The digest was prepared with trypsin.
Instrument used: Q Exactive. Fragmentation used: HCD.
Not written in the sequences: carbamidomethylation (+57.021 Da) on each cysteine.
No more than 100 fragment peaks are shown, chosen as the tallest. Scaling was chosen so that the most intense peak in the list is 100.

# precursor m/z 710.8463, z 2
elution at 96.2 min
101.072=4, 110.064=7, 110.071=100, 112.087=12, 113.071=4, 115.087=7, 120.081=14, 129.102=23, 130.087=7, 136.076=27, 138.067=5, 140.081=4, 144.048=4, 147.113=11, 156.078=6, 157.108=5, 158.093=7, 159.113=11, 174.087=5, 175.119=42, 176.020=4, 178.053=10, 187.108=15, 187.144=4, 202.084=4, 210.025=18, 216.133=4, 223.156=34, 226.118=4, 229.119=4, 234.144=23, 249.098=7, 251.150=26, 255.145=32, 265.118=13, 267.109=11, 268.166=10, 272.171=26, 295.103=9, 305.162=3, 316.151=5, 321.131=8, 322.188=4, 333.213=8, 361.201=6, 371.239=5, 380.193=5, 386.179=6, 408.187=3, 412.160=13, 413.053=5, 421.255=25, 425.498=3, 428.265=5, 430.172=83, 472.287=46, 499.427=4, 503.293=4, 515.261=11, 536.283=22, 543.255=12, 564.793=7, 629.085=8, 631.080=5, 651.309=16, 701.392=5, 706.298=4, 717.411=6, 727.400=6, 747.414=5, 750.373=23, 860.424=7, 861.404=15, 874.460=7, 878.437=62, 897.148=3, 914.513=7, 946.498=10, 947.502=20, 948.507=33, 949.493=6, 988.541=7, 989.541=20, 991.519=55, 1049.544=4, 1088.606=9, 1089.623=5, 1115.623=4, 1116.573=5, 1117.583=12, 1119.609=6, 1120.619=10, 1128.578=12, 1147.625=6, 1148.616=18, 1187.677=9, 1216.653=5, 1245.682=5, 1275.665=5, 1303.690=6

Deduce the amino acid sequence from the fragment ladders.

Precursor m/z = 710.8463, charge = 2+, neutral mass = 1419.678 Da.

With water plus a proton (19.018) as the starting point, the y ladder from the C-terminus reads:
y1 175.119: +156.101 = R
y2 322.188: +147.069 = F
y3 421.255: +99.067 = V
y4 536.283: +115.028 = D
y5 651.309: +115.026 = D
y6 750.373: +99.064 = V
y7 878.437: +128.064 = Q
y8 991.519: +113.082 = L/I
y9 1128.578: +137.059 = H
Step from the last y ion to MH+: 292.11 = a gap that may be E + Y (this step gives no order)

Stepping through the b ions from the N-terminus, beginning from a proton (1.007):
b ion 430.172: +429.165 = a gap that this step does not resolve
b ion 543.255: +113.083 = L/I

From these steps alone: <292.11>HLQVDDVFR. Leu and Ile weigh the same, so both are written L.

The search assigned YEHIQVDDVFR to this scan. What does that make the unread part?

292.11 = YE (calculated 292.106)
Whole peptide: calculated 1419.678 Da, measured 1419.678.

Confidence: 99%
Peak assignments: 101.07 (immonium Q); 110.07 (immonium H); 112.09 (immonium R-NH3); 120.08 (immonium F); 136.08 (immonium Y); 157.11 (y1-H2O); 158.09 (y1-NH3); 175.12 (y1); 223.16 (int. HI-CO); 249.10 (int. EH-H2O); 251.15 (int. HI); 265.12 (a2); 267.11 (int. EH); 305.16 (y2-NH3); 322.19 (y2); 380.19 (int. EHI); 412.16 (b3-H2O); 421.26 (y3); 430.17 (b3); 515.26 (a4); 536.28 (y4); 543.26 (b4); 564.79 (y9++); 651.31 (y5); 750.37 (y6); 860.42 (y7-H2O); 861.40 (y7-NH3); 878.44 (y7); 991.52 (y8); 1128.58 (y9)